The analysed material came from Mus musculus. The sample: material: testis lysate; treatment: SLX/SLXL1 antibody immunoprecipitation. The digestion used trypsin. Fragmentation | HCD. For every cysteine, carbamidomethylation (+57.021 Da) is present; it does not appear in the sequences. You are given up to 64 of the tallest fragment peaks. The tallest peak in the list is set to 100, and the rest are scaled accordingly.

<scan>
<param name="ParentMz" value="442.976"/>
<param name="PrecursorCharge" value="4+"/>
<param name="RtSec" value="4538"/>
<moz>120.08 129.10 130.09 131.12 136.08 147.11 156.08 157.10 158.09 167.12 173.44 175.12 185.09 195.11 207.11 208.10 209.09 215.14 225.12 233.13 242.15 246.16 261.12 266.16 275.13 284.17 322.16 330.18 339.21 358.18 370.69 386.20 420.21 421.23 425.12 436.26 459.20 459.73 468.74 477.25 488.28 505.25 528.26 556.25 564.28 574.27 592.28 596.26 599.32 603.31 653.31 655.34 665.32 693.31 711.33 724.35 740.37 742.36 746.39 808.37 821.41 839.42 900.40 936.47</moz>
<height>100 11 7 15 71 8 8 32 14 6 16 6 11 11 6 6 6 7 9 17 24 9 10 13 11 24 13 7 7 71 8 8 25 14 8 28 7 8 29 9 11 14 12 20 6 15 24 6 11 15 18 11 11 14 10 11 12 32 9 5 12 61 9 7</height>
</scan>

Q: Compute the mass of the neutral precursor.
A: 1767.875 Da, found by subtracting 1.00728 from the m/z and multiplying the difference by 4.

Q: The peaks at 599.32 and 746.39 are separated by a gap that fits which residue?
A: Peak-to-peak difference 147.07; matches phenylalanine (F), residue mass 147.07.

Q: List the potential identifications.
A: LQPPYFSPPSSFHHK
Probability: 99%

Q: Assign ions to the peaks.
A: F immonium at 120.08; Y immonium at 136.08; internal PPY at 358.18; y7 at 839.42; internal SP-CO at 157.10; y6 at 742.36; y8++ at 468.74; b4 at 436.26; y7++ at 420.21; internal PPYFS at 592.28; b2 at 242.15; y2 at 284.17; internal PSSFH at 556.25; internal PPSSFH at 653.31; internal PY-CO at 233.13; internal PPYF at 505.25; internal PSSFHH at 693.31; y3 at 421.23; y2-H2O at 266.16; y7-H2O at 821.41; y1-H2O at 129.10; internal PP at 195.11; internal HH at 275.13; internal SP at 185.09; y5 at 655.34; b5 at 599.32; y6-H2O at 724.35; internal PY at 261.12; b2-NH3 at 225.12; b6 at 746.39; y8-H2O++ at 459.73; y1 at 147.11; internal SSFH at 459.20; y1-NH3 at 130.09; y8 at 936.47; b3 at 339.21; internal PP-CO at 167.12

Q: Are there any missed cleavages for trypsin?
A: No.

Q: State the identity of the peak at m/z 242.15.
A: The signal at m/z 242.15 is annotated b2: the first 2 residues (LQ), charge 1+.

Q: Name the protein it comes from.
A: Protein chibby homolog 2 (Cby2, Q32MG2), residues 141 to 155.